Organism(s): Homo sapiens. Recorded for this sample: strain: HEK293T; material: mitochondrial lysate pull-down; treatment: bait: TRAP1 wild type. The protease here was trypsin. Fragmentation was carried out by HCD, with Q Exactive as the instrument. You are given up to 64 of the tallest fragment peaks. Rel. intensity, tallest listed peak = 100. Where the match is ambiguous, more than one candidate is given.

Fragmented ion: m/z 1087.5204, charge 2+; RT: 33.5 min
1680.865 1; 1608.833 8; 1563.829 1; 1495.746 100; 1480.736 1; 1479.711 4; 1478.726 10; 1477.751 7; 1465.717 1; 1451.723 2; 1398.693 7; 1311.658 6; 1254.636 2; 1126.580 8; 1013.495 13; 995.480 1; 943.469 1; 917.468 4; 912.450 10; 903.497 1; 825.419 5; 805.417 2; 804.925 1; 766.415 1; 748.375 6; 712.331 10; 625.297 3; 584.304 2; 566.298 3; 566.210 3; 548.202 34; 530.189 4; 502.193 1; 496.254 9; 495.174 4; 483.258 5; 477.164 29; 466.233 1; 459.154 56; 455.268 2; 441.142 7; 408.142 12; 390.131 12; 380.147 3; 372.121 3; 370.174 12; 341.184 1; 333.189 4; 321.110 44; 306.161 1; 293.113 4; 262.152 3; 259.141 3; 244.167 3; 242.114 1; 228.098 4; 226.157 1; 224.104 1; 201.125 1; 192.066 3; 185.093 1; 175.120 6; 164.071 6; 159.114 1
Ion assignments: 164.07 a1 | 175.12 y1 | 185.09 internal-PS | 192.07 b1 | 201.13 internal-SL | 224.10 internal-PSG-H2O | 242.11 internal-PSG | 262.15 y2 | 293.11 a2 | 321.11 b2 | 333.19 y3 | 370.17 internal-PSGQ | 380.15 a3 | 390.13 b3-H2O | 408.14 b3 | 477.16 b4-H2O | 483.26 internal-PSGQL | 495.17 b4 | 496.25 y4 | 548.20 b5-H2O | 566.21 b5 | 584.30 internal-PSGQLT | 625.30 y5 | 712.33 y6 | 748.38 y14²⁺ | 804.93 y15²⁺ | 825.42 y7 | 912.45 y8 | 995.48 y9-H2O | 1013.50 y9 | 1126.58 y10 | 1254.64 y11 | 1311.66 y12 | 1398.69 y13 | 1478.73 y14-NH3 | 1495.75 y14 | 1608.83 y15
Sequence: (+27.99)-YESSALPSGQLTSLSEYASR
Estimated probability: 85%
Also possible: something else (confidence 15%)
PTMs: formylation on the N-terminus
Chemical formula: C93H144N24O36
Monoisotopic mass: 2173.0175 Da
Cleavages seen: 19 of 19
Measured neutral mass: 2173.026 Da
Residues the ladder does not order: none